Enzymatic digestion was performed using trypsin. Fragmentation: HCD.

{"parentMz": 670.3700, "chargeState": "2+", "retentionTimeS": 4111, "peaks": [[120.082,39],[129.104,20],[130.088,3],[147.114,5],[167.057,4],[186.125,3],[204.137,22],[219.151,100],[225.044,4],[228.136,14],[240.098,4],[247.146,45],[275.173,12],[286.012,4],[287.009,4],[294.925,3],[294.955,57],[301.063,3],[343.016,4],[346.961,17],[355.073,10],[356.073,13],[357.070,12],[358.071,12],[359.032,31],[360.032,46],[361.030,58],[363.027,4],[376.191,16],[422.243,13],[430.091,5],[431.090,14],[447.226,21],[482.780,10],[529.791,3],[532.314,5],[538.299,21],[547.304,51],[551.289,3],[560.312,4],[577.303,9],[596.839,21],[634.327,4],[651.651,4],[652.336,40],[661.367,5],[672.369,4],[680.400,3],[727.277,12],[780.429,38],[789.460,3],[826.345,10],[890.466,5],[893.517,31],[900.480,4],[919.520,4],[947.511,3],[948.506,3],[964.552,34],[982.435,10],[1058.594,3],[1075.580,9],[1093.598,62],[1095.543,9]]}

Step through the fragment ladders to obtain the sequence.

Precursor m/z 670.3700, charge 2+, neutral mass 1338.725 Da.

y fragments, read from the C-terminus, starting with one water and one proton (19.018):
y1 147.114: +128.096 = K
y2 204.137: +57.023 = G
y3 275.173: +71.036 = A
y4 422.243: +147.070 = F
y5 551.289: +129.046 = E
y6 652.336: +101.047 = T
y7 780.429: +128.093 = K
y8 893.517: +113.088 = L/I
y9 964.552: +71.035 = A
y10 1093.598: +129.046 = E
Subtracting the last y ion from MH+: 246.13 = a mass that would fit F + V

b ions in order from the N-terminus, measured from a proton (1.007):
b2 247.146: +246.139 = a mass that would fit F + V
b3 376.191: +129.045 = E
b4 447.226: +71.035 = A
b5 560.312: +113.086 = L/I
b7 789.460: +229.148 = a mass that would fit K + T

Result: [gap 246.139]EALKTEFAGK, incomplete where a mass is shown. I and L are not distinguished.

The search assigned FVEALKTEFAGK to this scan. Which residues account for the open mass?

FV accounts for the 246.139 gap (calc. 246.137).
The peptide's calculated mass is 1338.718 Da.

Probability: 99%
Labelled peaks:
147.114: y(1)
204.137: y(2)
275.173: y(3)
422.243: y(4)
551.289: y(5)
652.336: y(6)
780.429: y(7)
893.517: y(8)
964.552: y(9)
482.780: y(9)++
1093.598: y(10)
547.304: y(10)++
596.839: y(11)++
247.146: b(2)
376.191: b(3)
447.226: b(4)
560.312: b(5)
789.460: b(7)
129.104: y(1)-H2O
130.088: y(1)-NH3
186.125: y(2)-H2O
634.327: y(6)-H2O
1075.580: y(10)-H2O
538.299: y(10)-H2O++
900.480: b(8)-H2O
219.151: a(2)
532.314: a(5)
661.367: precursor-H2O++
120.082: F immonium